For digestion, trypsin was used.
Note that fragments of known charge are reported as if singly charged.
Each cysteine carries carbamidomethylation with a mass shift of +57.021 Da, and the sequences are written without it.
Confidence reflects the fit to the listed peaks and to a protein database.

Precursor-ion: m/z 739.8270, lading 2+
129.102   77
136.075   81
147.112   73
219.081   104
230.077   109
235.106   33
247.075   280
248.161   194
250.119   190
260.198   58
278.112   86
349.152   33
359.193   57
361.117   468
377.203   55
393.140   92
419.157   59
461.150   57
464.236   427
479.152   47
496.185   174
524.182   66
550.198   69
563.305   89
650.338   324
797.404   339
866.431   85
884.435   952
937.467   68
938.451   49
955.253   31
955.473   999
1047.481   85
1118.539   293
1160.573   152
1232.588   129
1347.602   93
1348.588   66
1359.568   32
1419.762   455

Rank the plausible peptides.
MDNYASFSVSETK
Chance of being right: 99%

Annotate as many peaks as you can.
147.112  y_1+
248.161  y_2+
377.203  y_3+
464.236  y_4+
563.305  y_5+
650.338  y_6+
797.404  y_7+
884.435  y_8+
955.473  y_9+
1118.539  y_10+
1232.588  y_11+
1347.602  y_12+
247.075  b_2+
361.117  b_3+
524.182  b_4+
129.102  y_1-H2O+
359.193  y_3-H2O+
866.431  y_8-H2O+
937.467  y_9-H2O+
938.451  y_9-NH3+
219.081  a_2+
496.185  a_4+
230.077  int. DN
235.106  int. YA
250.119  int. NY-CO
278.112  int. NY
349.152  int. NYA
393.140  int. DNY
136.075  immonium Y

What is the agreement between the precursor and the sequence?
Calc. m/z 739.8270, error 0.0 ppm.

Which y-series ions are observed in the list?
y1, y2, y3, y4, y5, y6, y7, y8, y9, y10, y11 and y12.

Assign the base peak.
At m/z 955.473: y_9+, corresponding to the last 9 residues (ASFSVSETK), charge 1+.